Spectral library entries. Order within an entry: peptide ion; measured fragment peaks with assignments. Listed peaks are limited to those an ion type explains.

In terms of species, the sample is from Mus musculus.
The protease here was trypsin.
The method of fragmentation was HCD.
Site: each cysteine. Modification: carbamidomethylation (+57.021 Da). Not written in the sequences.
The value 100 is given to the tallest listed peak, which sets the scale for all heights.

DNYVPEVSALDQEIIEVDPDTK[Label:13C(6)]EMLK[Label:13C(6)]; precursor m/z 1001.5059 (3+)
135.122 2 y1-H2O
136.076 25 Imm-Y
153.133 2 y1
187.107 2 int(VS)
199.107 4 int(PE-CO)
202.082 5 a2
212.066 7 b2-H2O
213.050 5 b2-NH3
215.139 2 int(EI-CO)
227.102 15 int(PE)
230.077 100 b2
243.133 2 int(EI)
244.092 2 int(DQ)
326.170 10 int(VPE)
365.145 12 a3
375.130 3 b3-H2O
376.110 2 b3-NH3
393.140 62 b3
397.257 2 y3
413.202 3 int(PEVS)
464.214 2 a4
484.239 4 int(PEVSA)
492.208 6 b4
526.299 3 y4
597.325 4 int(PEVSAL)
708.330 2 int(PDTK[Label:13C(6)]EM)
761.461 6 y6
973.541 25 y8
1088.568 8 y9
1093.565 2 y19^2
1094.069 3 y19^2+i
1187.638 4 y10
1256.149 12 y22^2
1316.677 6 y11
1429.762 6 y12
1542.847 2 y13
Reliability: very high, 99%

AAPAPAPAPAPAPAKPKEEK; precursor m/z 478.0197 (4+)
102.055 11 Imm-E
115.087 31 a2
129.102 35 y1-H2O
130.086 7 y1-NH3
143.082 20 b2
147.113 10 y1
203.103 8 y3^2
240.134 21 b3
258.145 9 y2-H2O
266.150 20 int(PAP)
276.154 10 y2
297.192 7 int(PAK)
311.171 12 b4
337.187 100 int(APAP)
365.545 9 y10^3
408.224 9 b5
421.579 8 y12^3
454.763 7 y8-H2O^2
463.769 75 y8^2
499.287 11 y9^2
505.277 54 int(PAPAPA)
538.809 5 y10-H2O^2
547.814 67 y10^2
583.333 14 y11^2
630.346 29 y5
631.863 35 y12^2
647.349 10 b8
667.379 5 y13^2
715.901 8 y14^2
758.441 6 y6
926.530 35 y8
1094.617 12 y10
Reliability: very high, 99%